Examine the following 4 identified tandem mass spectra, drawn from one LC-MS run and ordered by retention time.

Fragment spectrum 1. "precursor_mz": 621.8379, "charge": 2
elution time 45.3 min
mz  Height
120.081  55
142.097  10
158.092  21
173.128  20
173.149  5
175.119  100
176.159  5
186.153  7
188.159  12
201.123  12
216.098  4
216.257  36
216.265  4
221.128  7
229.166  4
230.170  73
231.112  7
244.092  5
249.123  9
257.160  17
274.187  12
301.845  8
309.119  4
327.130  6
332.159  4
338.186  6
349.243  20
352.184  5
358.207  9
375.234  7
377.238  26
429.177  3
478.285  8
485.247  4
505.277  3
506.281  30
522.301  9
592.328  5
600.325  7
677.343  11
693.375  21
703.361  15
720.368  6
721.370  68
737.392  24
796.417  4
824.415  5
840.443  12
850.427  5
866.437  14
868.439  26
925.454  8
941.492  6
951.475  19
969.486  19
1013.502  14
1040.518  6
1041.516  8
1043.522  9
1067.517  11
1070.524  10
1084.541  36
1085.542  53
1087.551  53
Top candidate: (+229.16)-FENTFTVR, probable, 95%
Backbone bonds with an ion: 6 of 7 | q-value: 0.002 | Protein: Hemocyanin type 1 (A0A7R6RYX0) | Order not fixed by the main ion series: N3-T4
Labelled peaks: F immonium (120.081); y1-NH3 (158.092); int TV-CO (173.128); y1 (175.119); int TV (201.123); int NT (216.098); int TF-CO (221.128); whole tag (230.170); int TF-H2O (231.112); int EN (244.092); int TF (249.123); y2-NH3 (257.160); y2 (274.187); a1 (349.243); y3-NH3 (358.207); y3 (375.234); b1 (377.238); a2 (478.285); y4-NH3 (505.277); b2 (506.281); y4 (522.301); a3 (592.328); a4 (693.375); b4-H2O (703.361); y6-NH3 (720.368); b4 (721.370); y6 (737.392); a5 (840.443); b5-H2O (850.427); y7 (866.437); b5 (868.439); a6 (941.492); b6-H2O (951.475); b6 (969.486)

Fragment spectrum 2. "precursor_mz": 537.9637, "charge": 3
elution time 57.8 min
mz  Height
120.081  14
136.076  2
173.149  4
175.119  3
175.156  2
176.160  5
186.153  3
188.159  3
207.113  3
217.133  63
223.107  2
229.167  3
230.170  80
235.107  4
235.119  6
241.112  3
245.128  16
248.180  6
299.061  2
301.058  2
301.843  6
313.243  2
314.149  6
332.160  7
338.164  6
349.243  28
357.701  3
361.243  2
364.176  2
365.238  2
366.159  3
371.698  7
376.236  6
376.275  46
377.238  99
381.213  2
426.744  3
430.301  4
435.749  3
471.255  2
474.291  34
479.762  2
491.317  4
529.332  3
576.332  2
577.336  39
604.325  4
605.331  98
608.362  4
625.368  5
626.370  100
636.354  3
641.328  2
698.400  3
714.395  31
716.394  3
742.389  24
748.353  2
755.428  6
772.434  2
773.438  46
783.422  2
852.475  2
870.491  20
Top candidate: (+229.16)-FPMHPFSYK(+229.16), secure, 98%
Backbone bonds with an ion: 7 of 8 | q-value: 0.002 | Protein: Hemocyanin type 1 (A0A7R6RYX0) | Order not fixed by the main ion series: S7-Y8
Labelled peaks: F immonium (120.081); Y immonium (136.076); int FS-CO (207.113); int PF-CO (217.133); whole tag (230.170); int FS (235.107); int HP (235.119); int PF (245.128); int PFS-H2O (314.149); int PFS (332.160); a1 (349.243); int PMH (366.159); b4²⁺ (371.698); y1 (376.275); b1 (377.238); y5-H2O²⁺ (426.744); y5²⁺ (435.749); b2 (474.291); a3 (577.336); b3 (605.331); y3-H2O (608.362); y3 (626.370); a4 (714.395); b4 (742.389); y4-H2O (755.428); y4 (773.438); y5-H2O (852.475); y5 (870.491)

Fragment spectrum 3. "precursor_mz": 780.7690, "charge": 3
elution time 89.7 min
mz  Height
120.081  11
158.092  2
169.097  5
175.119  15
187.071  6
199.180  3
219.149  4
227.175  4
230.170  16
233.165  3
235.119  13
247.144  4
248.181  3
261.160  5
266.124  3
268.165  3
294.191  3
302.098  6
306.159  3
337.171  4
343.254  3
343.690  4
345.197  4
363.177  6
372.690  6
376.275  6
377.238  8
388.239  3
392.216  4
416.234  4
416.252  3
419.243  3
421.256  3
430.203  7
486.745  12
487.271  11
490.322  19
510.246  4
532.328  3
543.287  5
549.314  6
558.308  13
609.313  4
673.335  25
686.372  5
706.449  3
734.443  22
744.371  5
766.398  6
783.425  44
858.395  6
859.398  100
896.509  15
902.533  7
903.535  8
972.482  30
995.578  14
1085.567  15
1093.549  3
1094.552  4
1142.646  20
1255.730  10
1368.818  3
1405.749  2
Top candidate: (+229.16)-DAAADADILIFVLPHQFVR, secure, 99%
Backbone bonds with an ion: 17 of 18 | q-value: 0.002 | Protein: Glycerol-3-phosphate dehydrogenase [NAD(+)] (Gpdc2, A0A4Y1XUI4) | Order not fixed by the main ion series: F17-V18
Labelled peaks: F immonium (120.081); y1-NH3 (158.092); y1 (175.119); int AD (187.071); int IL-CO (199.180); int FV-CO (219.149); int IL (227.175); whole tag (230.170); int IF-CO (233.165); int PH (235.119); int FV (247.144); int IF (261.160); int HQ (266.124); int DAD (302.098); y5²⁺ (343.690); b1 (345.197); int PHQ (363.177); a2 (388.239); y6²⁺ (392.216); b2 (416.234); y3 (421.256); b3 (487.271); int PHQF (510.246); y4 (549.314); b4 (558.308); int PHQFV (609.313); b5 (673.335); y5 (686.372); b6 (744.371); y6-NH3 (766.398); y6 (783.425); b7 (859.398); y7 (896.509); b8 (972.482); y8 (995.578); b9 (1085.567); y9 (1142.646); y10 (1255.730); y11 (1368.818)

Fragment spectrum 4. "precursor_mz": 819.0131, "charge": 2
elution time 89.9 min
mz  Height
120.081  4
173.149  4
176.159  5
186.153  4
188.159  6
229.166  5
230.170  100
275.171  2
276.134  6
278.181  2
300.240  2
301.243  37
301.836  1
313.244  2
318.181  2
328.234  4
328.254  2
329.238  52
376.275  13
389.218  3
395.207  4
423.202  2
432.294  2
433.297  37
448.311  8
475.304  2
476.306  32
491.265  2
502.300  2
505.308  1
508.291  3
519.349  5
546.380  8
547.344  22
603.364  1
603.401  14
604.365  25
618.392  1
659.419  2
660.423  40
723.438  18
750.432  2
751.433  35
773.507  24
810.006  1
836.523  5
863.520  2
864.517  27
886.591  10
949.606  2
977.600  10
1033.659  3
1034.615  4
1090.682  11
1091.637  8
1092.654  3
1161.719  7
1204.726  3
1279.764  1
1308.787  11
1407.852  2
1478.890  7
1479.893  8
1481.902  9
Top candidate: (+229.16)-VFAGFLLGGIGK(+229.16), secure, 99%
Backbone bonds with an ion: 11 of 11 | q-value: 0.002 | Protein: Hemocyanin type 1 (A0A7R6RYX0) | Order not fixed by the main ion series: none
Labelled peaks: F immonium (120.081); whole tag (230.170); int FAG (276.134); a1 (301.243); int GFL (318.181); b1 (329.238); y1 (376.275); int AGFL (389.218); int FAGF (423.202); y2 (433.297); a2 (448.311); b2 (476.306); a3 (519.349); y3 (546.380); b3 (547.344); y4 (603.401); b4 (604.365); y5 (660.423); a5 (723.438); b5 (751.433); y6 (773.507); prec-H2O²⁺ (810.006); a6 (836.523); b6 (864.517); y7 (886.591); a7 (949.606); b7 (977.600); y8 (1033.659); b8 (1034.615); y9 (1090.682); b9 (1091.637); y10 (1161.719); b10 (1204.726); y11 (1308.787)

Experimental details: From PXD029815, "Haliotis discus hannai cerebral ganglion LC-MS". Sample: Haliotis discus hannai. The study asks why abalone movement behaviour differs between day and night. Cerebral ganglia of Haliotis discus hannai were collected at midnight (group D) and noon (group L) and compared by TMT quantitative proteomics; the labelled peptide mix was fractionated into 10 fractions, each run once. Sample details: run type: fraction series; material: cerebral ganglion; time of day: 00:00 (group D) and 12:00 (group L) mixed in TMT set. Digestion: trypsin. Which instrument and fragmentation? LTQ FT and HCD.